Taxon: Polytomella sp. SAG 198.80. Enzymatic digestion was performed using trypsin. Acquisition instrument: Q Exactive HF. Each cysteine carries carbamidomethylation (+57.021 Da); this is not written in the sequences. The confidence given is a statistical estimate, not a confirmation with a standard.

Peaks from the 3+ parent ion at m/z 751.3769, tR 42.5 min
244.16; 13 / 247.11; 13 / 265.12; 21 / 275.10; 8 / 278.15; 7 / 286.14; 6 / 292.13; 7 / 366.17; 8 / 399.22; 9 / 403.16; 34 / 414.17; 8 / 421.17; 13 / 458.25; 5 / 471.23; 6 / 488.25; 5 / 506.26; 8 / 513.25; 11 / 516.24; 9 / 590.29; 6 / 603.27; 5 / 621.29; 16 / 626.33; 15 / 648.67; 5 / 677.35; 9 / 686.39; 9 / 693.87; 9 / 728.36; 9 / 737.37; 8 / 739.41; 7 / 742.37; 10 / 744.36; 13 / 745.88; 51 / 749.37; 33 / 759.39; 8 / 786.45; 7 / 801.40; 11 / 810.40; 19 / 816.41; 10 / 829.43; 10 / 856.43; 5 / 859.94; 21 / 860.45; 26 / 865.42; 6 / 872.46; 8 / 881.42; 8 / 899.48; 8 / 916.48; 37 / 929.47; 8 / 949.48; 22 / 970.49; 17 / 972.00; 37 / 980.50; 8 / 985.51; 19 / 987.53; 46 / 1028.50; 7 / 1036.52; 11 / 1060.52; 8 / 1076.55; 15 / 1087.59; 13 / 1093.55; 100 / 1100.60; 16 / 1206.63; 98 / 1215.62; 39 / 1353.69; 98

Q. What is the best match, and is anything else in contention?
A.
* EYQIVEHFLGSSLKDEVMK | 0.99

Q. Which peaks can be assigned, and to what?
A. 1093.55 is y10; 1353.69 is y12; 1206.63 is y11; 745.88 is y13^2+; 916.48 is y16^2+; 972.00 is y17-17^2+; 403.16 is b3-18; 749.37 is y6; 860.45 is y15^2+ isotope; 949.48 is y8; 265.12 is a2; 859.94 is y15^2+; 810.40 is y14^2+; 621.29 is y5; 421.17 is b3; 744.36 is b6-18; 1036.52 is y9; 801.40 is y14-18^2+; 816.41 is b14^2+; 677.35 is y12^2+; 516.24 is b4-18; 737.37 is y13-17^2+; 275.10 is b2-18; 414.17 is int. EHF; 366.17 is int. VEH; 980.50 is y17^2+; 506.26 is y4; 292.13 is int. YQ; 278.15 is y2; 865.42 is b15-17^2+; 603.27 is y5-18; 488.25 is y4-18

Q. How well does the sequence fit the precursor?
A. Expected m/z 751.3804; deviation -4.7 ppm.

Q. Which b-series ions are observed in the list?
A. b3 and b14.

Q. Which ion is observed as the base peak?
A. At m/z 1093.55 the ion is y10, which denotes the last 10 residues (GSSLKDEVMK), charge 1+.